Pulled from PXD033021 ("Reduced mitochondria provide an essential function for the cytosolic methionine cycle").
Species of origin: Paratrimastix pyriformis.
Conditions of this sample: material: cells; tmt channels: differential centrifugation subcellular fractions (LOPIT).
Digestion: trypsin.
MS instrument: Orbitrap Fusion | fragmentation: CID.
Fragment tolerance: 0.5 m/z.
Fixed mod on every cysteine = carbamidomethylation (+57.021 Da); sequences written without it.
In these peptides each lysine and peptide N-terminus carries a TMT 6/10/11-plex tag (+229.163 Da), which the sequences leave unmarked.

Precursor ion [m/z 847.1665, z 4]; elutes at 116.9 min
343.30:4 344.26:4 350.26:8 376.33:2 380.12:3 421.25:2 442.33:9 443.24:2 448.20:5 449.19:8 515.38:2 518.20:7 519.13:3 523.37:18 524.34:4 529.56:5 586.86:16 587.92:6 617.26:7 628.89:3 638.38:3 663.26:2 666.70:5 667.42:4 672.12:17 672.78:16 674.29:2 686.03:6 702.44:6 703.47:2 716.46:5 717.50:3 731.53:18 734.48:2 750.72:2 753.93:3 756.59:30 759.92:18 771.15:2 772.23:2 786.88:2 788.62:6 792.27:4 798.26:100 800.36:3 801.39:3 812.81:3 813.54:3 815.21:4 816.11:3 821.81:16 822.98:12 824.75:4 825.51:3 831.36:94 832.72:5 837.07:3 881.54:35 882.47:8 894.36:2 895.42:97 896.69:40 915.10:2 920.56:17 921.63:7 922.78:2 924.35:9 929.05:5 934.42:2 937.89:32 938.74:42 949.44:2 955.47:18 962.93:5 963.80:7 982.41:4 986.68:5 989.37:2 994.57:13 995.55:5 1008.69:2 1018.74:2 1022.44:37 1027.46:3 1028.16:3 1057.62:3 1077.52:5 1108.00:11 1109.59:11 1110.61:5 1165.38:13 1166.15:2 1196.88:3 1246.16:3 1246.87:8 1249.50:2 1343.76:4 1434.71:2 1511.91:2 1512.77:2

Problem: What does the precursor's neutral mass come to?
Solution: Neutral mass: 3384.637 Da; formula: (m/z − 1.00728) × 4.

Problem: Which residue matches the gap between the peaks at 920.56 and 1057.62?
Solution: Between the peaks lies a gap of 137.06, matching histidine (H), for which the residue mass is 137.06.

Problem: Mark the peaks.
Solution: {"y1": 376.33, "y2": 523.37, "y3": 638.38, "y5": 895.42, "y6": 994.57, "y7": 1109.59, "y9": 1343.76, "y9 2+": 672.78, "y11": 1511.91, "y11 2+": 756.59, "y17 2+": 1027.46, "y18 2+": 1108.00, "y19 2+": 1165.38, "b1": 343.30, "b2": 442.33, "b4": 702.44, "b6": 920.56, "b7": 1057.62, "b8 2+": 586.86, "b10 2+": 731.53, "b14 2+": 881.54, "b15 2+": 937.89, "b16 2+": 986.68, "b17 2+": 1022.44, "b21 2+": 1246.16, "b21 3+": 831.36, "b24 3+": 955.47, "b11 2+ or b19 3+": 759.92, "y4 or b20 3+": 798.26, "b2 isotope": 443.24, "y2 isotope": 524.34, "b4 isotope": 703.47, "b6 isotope": 921.63, "y6 isotope": 995.55, "y7 isotope": 1110.61, "y11 isotope": 1512.77}

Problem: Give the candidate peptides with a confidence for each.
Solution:
#1 IVPYFAHDCEGGDALPAPHDVPCDFK | 0.99